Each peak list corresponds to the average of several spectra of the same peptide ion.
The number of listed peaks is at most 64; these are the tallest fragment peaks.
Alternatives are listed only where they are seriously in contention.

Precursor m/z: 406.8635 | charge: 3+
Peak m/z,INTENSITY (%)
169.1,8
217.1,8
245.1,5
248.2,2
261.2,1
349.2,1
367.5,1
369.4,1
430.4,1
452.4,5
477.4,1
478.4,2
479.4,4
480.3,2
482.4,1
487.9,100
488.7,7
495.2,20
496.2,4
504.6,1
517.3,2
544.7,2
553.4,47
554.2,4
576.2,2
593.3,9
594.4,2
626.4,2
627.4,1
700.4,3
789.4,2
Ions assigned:
a2 217.1
b2 245.1
y7(2+) 452.4
y8(2+) 487.9
y4 495.2
y4+i 496.2
y9(2+) 553.4
b5-NH3 576.2
b5 593.3
b5+i 594.4
y5 626.4
y6 789.4
Putative peptide: IMANYMPHNK (prob. 0.99)
Chemical formula: C53H83N15O14S2
Bonds covered: 6 of 9
Protein's organism: Escherichia coli
Residues whose order the peaks leave open: P7-K10

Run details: Sample source (organism): Escherichia coli. Fragmentation = CID. Fragment m/z values are accurate only to about 0.5.